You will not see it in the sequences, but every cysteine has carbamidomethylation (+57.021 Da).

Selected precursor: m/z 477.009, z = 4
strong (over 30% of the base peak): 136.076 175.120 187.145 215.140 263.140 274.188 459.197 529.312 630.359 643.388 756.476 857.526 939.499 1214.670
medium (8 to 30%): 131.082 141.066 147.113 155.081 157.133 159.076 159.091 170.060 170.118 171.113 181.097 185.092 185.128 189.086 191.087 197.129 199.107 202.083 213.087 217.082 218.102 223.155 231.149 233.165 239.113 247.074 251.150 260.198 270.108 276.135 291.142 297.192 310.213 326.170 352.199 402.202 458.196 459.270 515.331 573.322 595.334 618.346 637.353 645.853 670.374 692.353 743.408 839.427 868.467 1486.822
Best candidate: GTEITLTHLATHTSGLPR, high, 90%
Molecular formula: C82H137N25O27
Share of listed intensity explained: 22%
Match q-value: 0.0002
Source protein: D-alanyl-D-alanine-carboxypeptidase/endopeptidase AmpH (ampH2, A0ABY3ZBN5)
Location: 111-128
Organism: Streptomyces rimosus
Neutral mass: 1904.007 Da
Order taken from the database: G1-T2, E3-L6, H8-L9, T11-H12, S14-P17
Annotated peaks: 175.120 = y1, 529.312 = y5, 630.359 = y6, 868.467 = y8, 939.499 = y9, 595.334 = y11++, 645.853 = y12++, 159.076 = b2, 1486.822 = y14-H2O, 141.066 = b2-H2O, 270.108 = b3-H2O, 131.082 = a2, 352.199 = LTH internal

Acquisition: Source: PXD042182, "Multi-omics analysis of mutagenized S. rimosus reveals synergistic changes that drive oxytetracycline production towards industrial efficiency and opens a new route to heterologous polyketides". Biological source: Streptomyces rimosus subsp. rimosus. The sample: material: cells. The digestion used trypsin. The data come from Q Exactive HF. Multiply charged fragments may be listed at their singly charged m/z, since the data were charge-deconvoluted.